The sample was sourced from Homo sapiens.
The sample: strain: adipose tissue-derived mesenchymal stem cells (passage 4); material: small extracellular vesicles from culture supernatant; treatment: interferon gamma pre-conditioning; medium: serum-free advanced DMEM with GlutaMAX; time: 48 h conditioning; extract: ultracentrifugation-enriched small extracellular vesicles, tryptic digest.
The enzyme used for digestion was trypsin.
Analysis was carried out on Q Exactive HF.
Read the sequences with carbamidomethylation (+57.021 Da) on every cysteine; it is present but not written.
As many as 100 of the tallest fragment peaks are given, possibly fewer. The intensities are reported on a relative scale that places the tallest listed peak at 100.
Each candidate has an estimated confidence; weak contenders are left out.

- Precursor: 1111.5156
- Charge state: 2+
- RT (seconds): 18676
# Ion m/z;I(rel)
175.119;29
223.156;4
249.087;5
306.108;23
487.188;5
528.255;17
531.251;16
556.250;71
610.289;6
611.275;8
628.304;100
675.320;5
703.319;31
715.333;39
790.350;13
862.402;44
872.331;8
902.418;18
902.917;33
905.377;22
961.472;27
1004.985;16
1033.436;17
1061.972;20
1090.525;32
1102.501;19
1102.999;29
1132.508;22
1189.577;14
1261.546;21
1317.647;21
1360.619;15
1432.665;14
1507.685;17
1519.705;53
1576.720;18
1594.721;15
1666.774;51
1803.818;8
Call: [Formyl]-YGGLHFSDQVEVFSPPGSDR
Probability correct: 85%
Mods: formylation on the N-terminus | Chemical formula: C99H140N26O33 | Calculated monoisotopic mass: 2221.0076 Da | Explained intensity: 94% | Cleavages seen: 15 of 19 | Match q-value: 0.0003 | Taxon: Homo sapiens | Measured neutral mass: 2221.017 Da
Interpreted peaks: 175.119 [y1], 531.251 [y5], 628.304 [y6], 715.333 [y7], 862.402 [y8], 961.472 [y9], 1090.525 [y10], 1189.577 [y11], 1317.647 [y12], 1432.665 [y13], 1519.705 [y14], 1666.774 [y15], 1803.818 [y16], 902.418 [y16 2+], 249.087 [b2], 306.108 [b3], 556.250 [b5], 703.319 [b6], 790.350 [b7], 905.377 [b8], 1033.436 [b9], 1132.508 [b10], 1261.546 [b11], 1360.619 [b12], 1507.685 [b13], 1594.721 [b14], 610.289 [y6-H2O], 611.275 [y6-NH3], 1576.720 [b14-H2O], 528.255 [a5], 675.320 [a6], 1102.501 [precursor-H2O 2+], 1102.999 [precursor-NH3 2+], 902.917 [y16 2+ 13C]